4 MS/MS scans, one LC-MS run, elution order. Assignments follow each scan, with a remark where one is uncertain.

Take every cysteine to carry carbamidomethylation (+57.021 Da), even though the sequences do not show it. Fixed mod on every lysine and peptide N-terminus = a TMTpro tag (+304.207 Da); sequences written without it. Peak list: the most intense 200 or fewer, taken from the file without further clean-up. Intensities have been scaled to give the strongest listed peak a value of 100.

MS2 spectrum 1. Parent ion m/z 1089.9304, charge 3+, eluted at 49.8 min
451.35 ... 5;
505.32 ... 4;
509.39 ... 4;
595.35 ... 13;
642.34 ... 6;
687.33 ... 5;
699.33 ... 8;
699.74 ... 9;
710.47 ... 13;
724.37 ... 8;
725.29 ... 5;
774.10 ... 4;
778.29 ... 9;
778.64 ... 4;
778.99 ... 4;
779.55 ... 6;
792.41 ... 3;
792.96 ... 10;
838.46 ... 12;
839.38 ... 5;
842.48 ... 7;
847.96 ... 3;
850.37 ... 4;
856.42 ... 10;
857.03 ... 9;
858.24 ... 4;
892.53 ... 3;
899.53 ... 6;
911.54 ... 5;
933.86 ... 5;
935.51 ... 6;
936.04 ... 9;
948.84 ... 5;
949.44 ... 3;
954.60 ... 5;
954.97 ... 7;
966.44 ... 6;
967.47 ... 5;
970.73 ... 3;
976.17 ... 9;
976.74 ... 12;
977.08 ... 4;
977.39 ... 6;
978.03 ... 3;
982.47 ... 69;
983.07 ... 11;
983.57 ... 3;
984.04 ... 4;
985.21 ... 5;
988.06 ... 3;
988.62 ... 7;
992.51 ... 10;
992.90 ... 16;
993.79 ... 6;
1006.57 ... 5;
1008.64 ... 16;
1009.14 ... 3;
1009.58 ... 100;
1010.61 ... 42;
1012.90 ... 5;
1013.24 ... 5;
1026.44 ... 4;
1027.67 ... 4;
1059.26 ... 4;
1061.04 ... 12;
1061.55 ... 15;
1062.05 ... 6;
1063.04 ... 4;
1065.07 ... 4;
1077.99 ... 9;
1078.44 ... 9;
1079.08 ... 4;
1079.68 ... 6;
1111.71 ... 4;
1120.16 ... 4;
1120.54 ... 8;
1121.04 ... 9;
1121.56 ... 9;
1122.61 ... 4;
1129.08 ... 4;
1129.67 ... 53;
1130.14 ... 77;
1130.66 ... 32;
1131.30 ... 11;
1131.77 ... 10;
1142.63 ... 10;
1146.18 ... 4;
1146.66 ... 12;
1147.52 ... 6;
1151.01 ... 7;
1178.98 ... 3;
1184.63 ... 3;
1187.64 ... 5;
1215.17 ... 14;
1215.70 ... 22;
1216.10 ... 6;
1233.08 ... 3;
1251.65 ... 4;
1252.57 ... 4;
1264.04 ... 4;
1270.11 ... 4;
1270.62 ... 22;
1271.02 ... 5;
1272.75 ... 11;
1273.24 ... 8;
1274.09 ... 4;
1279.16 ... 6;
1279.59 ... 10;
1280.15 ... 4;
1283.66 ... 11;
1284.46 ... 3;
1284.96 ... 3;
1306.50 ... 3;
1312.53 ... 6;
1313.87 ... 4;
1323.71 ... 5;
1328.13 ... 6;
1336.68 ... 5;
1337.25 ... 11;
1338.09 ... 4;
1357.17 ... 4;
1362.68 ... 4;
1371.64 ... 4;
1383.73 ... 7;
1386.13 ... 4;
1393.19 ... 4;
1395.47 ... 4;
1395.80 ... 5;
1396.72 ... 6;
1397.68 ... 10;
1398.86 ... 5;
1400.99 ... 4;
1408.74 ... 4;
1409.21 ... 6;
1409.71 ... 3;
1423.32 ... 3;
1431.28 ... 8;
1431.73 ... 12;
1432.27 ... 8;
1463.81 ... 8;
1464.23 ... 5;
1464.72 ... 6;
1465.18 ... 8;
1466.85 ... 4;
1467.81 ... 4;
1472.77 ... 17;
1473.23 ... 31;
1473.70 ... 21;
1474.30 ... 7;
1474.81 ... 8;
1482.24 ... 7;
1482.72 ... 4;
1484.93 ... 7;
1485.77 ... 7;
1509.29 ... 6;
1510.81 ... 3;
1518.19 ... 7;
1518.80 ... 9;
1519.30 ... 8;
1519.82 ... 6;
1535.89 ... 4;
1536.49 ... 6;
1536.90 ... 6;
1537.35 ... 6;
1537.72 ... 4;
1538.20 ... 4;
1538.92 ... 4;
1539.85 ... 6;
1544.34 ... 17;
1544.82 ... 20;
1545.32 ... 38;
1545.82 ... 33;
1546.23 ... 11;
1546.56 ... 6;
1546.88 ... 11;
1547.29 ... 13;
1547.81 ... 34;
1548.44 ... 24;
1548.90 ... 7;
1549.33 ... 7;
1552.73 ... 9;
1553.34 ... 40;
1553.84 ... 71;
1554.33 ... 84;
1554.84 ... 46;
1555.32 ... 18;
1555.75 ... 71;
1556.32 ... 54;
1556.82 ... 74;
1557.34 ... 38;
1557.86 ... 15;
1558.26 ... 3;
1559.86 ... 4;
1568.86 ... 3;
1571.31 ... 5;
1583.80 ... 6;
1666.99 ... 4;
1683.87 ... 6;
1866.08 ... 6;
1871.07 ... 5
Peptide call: unknown

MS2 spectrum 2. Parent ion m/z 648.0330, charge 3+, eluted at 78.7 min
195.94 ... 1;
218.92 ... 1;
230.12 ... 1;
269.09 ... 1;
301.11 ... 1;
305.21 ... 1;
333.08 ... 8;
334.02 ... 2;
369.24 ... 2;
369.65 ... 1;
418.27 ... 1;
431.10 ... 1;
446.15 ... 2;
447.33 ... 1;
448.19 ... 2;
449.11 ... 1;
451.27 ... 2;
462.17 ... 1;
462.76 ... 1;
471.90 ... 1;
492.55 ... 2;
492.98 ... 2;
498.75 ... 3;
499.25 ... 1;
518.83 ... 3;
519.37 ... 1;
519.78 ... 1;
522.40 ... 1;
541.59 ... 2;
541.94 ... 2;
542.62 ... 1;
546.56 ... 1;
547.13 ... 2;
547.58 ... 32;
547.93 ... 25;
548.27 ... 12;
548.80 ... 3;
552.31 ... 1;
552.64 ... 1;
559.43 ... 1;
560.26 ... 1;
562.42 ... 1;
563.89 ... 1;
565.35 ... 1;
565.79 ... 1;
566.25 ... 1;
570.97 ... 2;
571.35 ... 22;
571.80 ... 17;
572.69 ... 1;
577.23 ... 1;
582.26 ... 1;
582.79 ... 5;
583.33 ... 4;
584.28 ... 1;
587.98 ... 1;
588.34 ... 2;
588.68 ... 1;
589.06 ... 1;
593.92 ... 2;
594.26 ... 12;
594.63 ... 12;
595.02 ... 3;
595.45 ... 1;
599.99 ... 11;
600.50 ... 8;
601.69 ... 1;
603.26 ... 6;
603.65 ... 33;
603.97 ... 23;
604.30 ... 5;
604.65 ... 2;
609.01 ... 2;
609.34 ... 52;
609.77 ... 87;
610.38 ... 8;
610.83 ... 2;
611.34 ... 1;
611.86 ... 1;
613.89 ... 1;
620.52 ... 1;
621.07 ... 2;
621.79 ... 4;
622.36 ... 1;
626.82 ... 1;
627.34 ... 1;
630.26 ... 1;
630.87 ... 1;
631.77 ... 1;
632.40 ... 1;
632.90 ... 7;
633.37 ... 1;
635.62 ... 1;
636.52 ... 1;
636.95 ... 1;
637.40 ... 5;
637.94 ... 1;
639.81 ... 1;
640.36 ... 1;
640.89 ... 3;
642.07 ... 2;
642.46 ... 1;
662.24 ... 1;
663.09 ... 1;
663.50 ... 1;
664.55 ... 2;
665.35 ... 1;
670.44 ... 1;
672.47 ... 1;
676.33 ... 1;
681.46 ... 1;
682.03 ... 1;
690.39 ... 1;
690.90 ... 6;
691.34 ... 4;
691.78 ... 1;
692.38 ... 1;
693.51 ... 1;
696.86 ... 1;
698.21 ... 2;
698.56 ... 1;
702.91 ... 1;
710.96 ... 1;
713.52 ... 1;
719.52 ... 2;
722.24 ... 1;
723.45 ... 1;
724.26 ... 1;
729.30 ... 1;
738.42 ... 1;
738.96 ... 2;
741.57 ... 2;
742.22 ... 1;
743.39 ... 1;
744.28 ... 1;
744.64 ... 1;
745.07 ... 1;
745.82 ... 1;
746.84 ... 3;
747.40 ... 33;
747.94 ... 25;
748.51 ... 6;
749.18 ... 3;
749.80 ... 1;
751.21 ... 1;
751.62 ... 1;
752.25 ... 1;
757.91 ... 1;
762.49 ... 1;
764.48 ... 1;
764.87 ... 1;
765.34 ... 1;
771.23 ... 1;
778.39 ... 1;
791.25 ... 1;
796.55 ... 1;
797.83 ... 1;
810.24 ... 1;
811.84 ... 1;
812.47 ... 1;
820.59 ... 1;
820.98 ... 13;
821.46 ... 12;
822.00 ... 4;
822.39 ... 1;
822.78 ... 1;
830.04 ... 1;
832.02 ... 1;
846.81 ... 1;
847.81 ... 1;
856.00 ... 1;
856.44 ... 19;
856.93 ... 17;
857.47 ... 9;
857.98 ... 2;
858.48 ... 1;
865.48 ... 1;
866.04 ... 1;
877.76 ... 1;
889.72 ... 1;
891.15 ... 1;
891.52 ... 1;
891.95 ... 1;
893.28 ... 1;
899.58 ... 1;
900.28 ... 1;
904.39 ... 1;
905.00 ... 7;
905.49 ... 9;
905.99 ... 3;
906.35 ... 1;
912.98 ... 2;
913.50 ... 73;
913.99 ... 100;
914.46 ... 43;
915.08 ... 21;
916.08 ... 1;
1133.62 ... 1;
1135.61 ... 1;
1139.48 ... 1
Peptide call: KWIQDTIM(ox)ANP isolated at M+1 [99%]
Formula: C75[13C]14H143N17[15N]4O24S; Calculated mass: 1940.0687 Da; Backbone bonds with an ion: 7 of 10
Peak annotations: [(369.24, "b1++"), (518.83, "b3++"), (690.90, "b6++"), (747.40, "b7++"), (820.98, "b8++"), (856.44, "b9++"), (905.49, "y8 or b2-H2O"), (913.99, "b10++")]

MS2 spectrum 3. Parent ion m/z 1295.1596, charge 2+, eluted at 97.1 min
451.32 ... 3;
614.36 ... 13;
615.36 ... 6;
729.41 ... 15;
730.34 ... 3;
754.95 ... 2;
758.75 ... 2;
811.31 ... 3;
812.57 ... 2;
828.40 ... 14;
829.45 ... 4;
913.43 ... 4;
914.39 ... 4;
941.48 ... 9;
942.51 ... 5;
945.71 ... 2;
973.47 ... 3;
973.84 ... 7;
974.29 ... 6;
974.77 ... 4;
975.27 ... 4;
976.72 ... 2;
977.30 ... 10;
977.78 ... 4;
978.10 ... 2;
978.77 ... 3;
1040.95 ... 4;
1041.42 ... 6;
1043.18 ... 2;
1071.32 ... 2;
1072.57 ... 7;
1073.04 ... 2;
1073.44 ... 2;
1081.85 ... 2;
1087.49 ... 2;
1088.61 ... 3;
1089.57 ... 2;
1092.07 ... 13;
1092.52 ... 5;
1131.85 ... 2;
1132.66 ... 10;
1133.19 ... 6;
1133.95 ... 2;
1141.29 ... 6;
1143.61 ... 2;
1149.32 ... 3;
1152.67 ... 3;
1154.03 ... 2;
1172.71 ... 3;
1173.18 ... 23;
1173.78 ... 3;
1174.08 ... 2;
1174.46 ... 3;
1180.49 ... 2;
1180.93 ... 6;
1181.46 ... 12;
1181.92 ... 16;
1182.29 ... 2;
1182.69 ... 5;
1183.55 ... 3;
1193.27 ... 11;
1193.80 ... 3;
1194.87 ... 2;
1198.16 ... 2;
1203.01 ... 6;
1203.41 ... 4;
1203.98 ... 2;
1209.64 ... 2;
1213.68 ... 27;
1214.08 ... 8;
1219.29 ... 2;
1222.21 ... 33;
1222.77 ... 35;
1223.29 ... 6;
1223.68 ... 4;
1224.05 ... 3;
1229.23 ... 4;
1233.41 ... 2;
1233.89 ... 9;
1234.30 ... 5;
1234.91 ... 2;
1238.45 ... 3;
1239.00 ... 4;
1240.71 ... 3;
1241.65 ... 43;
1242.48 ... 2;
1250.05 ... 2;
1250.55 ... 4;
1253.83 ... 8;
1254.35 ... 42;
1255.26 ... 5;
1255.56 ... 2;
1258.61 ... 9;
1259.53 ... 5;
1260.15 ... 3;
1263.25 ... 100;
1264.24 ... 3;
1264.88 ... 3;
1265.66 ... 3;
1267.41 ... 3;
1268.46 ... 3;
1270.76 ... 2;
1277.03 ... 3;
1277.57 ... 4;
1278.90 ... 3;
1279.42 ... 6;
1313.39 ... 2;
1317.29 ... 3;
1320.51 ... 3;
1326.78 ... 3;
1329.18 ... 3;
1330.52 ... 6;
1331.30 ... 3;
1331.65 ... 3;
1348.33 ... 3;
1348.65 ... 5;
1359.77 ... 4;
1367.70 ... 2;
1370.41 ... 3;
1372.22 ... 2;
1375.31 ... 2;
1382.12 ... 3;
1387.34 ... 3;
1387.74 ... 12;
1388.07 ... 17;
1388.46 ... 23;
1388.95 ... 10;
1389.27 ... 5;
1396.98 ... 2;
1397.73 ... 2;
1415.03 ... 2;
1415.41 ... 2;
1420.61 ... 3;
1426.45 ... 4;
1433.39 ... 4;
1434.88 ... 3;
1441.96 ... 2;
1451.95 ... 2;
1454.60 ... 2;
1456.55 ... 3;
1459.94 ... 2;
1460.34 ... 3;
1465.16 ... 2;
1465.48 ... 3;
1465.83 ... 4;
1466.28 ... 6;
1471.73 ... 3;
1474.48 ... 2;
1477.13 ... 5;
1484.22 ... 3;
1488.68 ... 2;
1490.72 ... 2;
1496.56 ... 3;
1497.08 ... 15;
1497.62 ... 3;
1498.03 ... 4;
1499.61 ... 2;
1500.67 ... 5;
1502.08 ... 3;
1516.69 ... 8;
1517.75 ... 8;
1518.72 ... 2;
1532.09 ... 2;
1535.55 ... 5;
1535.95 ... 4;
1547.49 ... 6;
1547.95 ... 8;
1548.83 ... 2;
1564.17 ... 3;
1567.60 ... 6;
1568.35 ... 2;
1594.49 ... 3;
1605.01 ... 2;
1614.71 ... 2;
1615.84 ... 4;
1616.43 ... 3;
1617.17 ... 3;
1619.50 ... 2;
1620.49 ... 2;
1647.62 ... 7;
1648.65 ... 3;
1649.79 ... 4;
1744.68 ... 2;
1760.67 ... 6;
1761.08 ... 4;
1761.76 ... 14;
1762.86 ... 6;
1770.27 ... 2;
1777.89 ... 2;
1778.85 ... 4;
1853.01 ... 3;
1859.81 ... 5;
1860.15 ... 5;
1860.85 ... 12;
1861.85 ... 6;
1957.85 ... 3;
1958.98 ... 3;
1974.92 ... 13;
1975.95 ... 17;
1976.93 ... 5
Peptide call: FNSGTYNNQWMIVDYK isolated at M+1 [95%]
Formula: C106[13C]14H176N24[15N]4O33S; Calculated mass: 2587.3026 Da; Backbone bonds with an ion: 9 of 15
Peak annotations: [(451.32, "y1"), (614.36, "y2"), (615.36, "y2 isotope"), (729.41, "y3"), (730.34, "y3 isotope"), (828.40, "y4"), (829.45, "y4 isotope"), (941.48, "y5"), (942.51, "y5 isotope"), (1072.57, "y6"), (1088.61, "b7"), (1089.57, "b7 isotope"), (1241.65, "y7-NH3"), (1242.48, "y7-NH3 isotope"), (1258.61, "y7"), (1259.53, "y7 isotope"), (1330.52, "b9"), (1500.67, "y9"), (1516.69, "b10"), (1517.75, "b10 isotope"), (1614.71, "y10"), (1859.81, "b13"), (1860.85, "y12-H2O"), (1957.85, "b14-NH3"), (1958.98, "b14-NH3 isotope"), (1974.92, "b14"), (1975.95, "b14 isotope")]

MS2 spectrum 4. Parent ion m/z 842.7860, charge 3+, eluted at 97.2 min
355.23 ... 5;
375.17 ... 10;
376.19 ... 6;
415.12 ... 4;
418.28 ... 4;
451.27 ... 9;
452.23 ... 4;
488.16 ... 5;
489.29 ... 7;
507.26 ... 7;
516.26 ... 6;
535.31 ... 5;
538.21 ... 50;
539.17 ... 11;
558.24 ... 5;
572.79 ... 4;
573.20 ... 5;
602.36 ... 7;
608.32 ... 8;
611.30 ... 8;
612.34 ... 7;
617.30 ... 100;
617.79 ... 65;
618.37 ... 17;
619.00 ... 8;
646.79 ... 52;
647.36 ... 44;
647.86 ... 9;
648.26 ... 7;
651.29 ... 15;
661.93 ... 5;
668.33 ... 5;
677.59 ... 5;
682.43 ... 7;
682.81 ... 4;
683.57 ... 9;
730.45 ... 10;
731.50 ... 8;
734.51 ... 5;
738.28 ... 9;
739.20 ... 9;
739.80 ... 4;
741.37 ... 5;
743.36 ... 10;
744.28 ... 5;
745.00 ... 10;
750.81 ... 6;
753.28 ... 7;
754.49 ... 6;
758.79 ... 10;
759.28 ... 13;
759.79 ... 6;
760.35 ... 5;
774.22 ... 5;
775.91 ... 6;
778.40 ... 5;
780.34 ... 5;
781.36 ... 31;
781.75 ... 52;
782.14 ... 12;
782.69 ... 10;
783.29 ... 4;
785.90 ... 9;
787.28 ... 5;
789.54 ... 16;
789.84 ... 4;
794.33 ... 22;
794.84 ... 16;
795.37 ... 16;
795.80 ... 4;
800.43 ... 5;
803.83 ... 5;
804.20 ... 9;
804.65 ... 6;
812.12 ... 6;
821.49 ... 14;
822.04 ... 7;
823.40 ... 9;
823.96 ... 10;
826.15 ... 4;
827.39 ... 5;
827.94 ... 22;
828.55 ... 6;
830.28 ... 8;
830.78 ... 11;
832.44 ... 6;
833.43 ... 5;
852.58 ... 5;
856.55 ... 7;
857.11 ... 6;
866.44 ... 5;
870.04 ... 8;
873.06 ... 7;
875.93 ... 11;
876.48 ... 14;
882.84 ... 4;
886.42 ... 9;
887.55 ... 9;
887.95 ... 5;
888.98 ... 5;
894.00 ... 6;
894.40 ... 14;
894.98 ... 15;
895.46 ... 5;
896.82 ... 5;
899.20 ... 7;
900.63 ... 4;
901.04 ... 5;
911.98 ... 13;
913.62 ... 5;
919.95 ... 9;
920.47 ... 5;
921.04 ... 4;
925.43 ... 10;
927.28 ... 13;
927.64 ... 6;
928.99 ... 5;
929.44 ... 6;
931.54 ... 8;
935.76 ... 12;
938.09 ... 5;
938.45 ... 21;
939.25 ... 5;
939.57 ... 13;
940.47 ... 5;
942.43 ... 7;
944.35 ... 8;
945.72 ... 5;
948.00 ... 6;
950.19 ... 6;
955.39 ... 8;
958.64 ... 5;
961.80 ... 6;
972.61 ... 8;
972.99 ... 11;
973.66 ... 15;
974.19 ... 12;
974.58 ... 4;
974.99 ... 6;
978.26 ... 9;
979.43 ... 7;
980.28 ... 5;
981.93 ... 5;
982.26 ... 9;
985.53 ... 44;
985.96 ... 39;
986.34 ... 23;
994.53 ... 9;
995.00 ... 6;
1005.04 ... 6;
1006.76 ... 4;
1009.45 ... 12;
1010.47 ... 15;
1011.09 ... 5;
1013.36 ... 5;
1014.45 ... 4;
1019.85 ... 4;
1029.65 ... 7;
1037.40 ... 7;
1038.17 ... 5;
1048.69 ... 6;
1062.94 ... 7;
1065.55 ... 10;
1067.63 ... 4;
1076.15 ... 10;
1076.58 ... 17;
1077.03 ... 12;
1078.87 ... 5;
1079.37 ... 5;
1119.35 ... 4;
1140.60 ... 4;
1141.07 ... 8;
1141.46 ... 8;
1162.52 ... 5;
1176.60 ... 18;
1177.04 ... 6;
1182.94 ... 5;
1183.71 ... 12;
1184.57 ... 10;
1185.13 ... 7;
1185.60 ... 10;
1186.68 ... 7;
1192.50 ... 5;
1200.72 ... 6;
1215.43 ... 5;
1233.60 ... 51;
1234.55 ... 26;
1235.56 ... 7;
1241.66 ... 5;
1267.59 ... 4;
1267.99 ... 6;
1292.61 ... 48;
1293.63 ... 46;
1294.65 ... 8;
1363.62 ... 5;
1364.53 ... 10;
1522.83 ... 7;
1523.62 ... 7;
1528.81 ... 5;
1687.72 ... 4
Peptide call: AILQSGSSNAPWAVTSLYEAR isolated at M+1 [95%]
Formula: C106[13C]7H178N28[15N]2O35; Calculated mass: 2524.3246 Da; Backbone bonds with an ion: 12 of 20
Peak annotations: [(375.17, "y3"), (489.29, "b2"), (538.21, "y4"), (539.17, "y4 isotope"), (602.36, "b3"), (617.30, "b10++"), (646.79, "y11++"), (651.29, "y5"), (730.45, "b4"), (738.28, "y6"), (758.79, "b12++"), (794.33, "b13++"), (894.40, "b15++"), (920.47, "y8-H2O"), (938.45, "y8"), (939.25, "y8 isotope"), (985.53, "b17-H2O++"), (994.53, "b17++"), (1009.45, "y9"), (1162.52, "b9"), (1176.60, "b20++"), (1233.60, "b10"), (1234.55, "b10 isotope"), (1292.61, "y11"), (1293.63, "y11 isotope"), (1363.62, "y12")]

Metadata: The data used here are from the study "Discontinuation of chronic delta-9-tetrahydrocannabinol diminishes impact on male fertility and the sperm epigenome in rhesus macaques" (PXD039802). Sample source (organism): Macaca mulatta. The proteins underwent trypsin digestion. Acquisition was done on Orbitrap Fusion. The fragment scans are low resolution (about ±0.5 m/z).